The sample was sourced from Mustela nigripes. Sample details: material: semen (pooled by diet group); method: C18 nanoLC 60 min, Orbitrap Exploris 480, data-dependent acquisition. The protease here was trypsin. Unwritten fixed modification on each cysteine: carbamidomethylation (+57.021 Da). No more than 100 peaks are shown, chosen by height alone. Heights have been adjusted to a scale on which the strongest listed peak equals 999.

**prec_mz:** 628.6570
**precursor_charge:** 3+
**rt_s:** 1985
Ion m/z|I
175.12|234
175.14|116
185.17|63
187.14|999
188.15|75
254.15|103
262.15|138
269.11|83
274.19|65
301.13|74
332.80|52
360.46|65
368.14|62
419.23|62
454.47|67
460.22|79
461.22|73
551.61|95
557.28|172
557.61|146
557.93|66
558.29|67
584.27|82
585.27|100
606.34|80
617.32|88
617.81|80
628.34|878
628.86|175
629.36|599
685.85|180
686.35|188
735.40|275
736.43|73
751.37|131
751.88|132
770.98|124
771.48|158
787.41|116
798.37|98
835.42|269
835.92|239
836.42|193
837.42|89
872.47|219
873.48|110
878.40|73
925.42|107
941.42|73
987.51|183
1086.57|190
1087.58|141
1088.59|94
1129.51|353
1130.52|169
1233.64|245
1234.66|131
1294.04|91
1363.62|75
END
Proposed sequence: TIPAMHFVDHSFQVVR (99%)
PTMs: none
Calculated mass: 1882.9512 Da
Backbone bonds with an ion: 9 of 15
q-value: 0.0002
Source protein: Zona pellucida binding protein 2 (ZPBP2, M3YU46)
Observed mass: 1882.949 Da
Matched peaks: y1 175.12, a2 187.14, a2 isotope 188.15, int. MH 269.11, y2 274.19, y14+++ 557.28, y14+++ isotope 557.61, y10++ 617.32, y11++ 685.85, y11++ isotope 686.35, y12++ 751.37, y12++ isotope 751.88, y14++ 835.42, y14++ isotope 835.92, y14++ 2nd isotope 836.42, y7 872.47, y7 isotope 873.48, y8 987.51, y9 1086.57, y9 isotope 1087.58, y9 2nd isotope 1088.59, y10 1233.64